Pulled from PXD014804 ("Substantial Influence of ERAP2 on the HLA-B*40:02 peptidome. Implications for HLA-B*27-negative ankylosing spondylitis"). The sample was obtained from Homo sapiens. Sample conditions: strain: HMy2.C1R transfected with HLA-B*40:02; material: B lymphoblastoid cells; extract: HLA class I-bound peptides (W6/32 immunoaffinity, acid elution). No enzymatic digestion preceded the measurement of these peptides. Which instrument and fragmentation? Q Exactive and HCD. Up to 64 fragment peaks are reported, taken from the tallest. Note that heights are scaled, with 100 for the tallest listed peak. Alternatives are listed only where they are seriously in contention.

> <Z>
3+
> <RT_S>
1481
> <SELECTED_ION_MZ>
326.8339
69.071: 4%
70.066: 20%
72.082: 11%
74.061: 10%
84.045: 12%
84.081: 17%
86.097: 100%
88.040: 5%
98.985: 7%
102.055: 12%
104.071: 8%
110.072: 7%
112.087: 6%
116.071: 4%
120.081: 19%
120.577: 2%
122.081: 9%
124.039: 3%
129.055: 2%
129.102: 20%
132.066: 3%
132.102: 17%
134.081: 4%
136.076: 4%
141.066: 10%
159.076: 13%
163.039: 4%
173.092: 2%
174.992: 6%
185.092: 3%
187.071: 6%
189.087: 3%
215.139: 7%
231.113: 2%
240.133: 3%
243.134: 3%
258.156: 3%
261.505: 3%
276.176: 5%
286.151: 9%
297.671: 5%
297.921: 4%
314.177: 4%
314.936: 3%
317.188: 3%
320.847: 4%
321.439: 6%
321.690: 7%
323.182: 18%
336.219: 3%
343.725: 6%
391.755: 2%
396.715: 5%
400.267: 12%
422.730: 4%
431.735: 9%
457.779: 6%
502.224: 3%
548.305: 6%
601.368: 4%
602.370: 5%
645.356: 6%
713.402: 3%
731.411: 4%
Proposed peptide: GEFPGEKSK (95%)
Mods: none
Theoretical neutral mass: 977.4818 Da
Share of listed intensity explained: 32%
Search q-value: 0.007
From protein: General transcription factor 3C polypeptide 1 (GTF3C1, Q12789)
Protein's organism: Homo sapiens
Precursor neutral mass: 977.480 Da
Fragment matches: 129.102 y1-H2O+; 70.066 immonium P; 120.081 immonium F; 323.182 y6++; 84.081 immonium K-NH3; 159.076 a2+; 102.055 immonium E; 84.045 immonium E-H2O; 74.061 y1++; 187.071 b2+; 645.356 y6+; 548.305 y5+; 396.715 y7++; 314.177 y6-H2O++